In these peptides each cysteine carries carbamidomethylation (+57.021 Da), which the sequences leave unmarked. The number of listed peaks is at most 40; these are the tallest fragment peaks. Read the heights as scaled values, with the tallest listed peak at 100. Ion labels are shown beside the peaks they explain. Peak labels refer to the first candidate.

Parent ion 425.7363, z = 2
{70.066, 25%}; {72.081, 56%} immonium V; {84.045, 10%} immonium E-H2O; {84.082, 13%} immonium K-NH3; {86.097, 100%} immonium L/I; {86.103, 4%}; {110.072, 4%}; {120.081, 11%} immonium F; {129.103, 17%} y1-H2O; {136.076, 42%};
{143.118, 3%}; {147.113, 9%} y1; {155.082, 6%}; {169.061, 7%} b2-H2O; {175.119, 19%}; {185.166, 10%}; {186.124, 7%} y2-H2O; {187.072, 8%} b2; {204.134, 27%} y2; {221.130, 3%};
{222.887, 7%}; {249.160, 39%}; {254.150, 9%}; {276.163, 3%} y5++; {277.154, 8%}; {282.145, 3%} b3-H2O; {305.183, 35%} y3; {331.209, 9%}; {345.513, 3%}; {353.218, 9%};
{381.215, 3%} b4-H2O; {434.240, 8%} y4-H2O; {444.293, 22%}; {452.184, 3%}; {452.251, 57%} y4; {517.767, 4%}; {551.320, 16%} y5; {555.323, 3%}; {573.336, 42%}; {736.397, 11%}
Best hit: EGLVFTGK (99%)
Modifications: none
Chemical formula: C39H63N9O12
Monoisotopic mass: 849.4596 Da
Mass error: -1.8 ppm
Cleavages seen: 6 of 7
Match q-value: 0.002
Source protein: dihydroxy-acid dehydratase (BJF96_g9624, A0A2J8EUI6)
Protein's organism: Verticillium dahliae
Order not shown by the fragments: E1-G2

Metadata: Origin (species): Verticillium dahliae JR2. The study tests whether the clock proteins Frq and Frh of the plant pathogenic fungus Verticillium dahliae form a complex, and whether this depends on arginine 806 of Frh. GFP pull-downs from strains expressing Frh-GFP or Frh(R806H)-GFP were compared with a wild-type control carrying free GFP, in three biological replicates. The sample: strain: JR2; material: mycelium; medium: simulated xylem medium; time: 2 days; extract: GFP pull-down eluate. Proteins were subjected to digestion with trypsin. Measured on Q Exactive HF. Fragments with a clear isotope pattern were recalculated as singly charged ions.